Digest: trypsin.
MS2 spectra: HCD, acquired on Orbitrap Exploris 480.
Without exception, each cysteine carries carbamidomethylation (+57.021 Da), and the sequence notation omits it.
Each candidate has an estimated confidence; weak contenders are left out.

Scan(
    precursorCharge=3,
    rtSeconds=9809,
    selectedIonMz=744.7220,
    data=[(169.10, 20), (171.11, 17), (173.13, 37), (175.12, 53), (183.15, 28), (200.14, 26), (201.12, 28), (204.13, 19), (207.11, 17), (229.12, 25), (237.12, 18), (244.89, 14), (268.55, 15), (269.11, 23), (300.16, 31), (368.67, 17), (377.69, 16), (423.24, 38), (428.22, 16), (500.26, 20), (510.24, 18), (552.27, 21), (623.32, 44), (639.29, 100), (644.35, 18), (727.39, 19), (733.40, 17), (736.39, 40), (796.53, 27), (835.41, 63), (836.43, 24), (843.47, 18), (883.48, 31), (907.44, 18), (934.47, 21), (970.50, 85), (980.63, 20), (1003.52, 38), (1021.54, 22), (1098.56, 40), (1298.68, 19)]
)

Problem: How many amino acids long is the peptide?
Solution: It contains 19 residues.

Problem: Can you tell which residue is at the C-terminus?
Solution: Arginine, R.

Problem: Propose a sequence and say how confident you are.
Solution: {"HMLQEPVVSLQSFLAEFTR": 0.99}

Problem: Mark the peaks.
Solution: 173.13 -> int. SL-CO; 175.12 -> y1; 201.12 -> int. SL; 269.11 -> b2; 368.67 -> b6²⁺; 423.24 -> y3; 510.24 -> b4; 552.27 -> y4; 623.32 -> y5; 639.29 -> b5; 736.39 -> y6; 835.41 -> b7; 883.48 -> y7; 934.47 -> b8; 970.50 -> y8; 1003.52 -> b9-H2O; 1098.56 -> y9; 1298.68 -> y11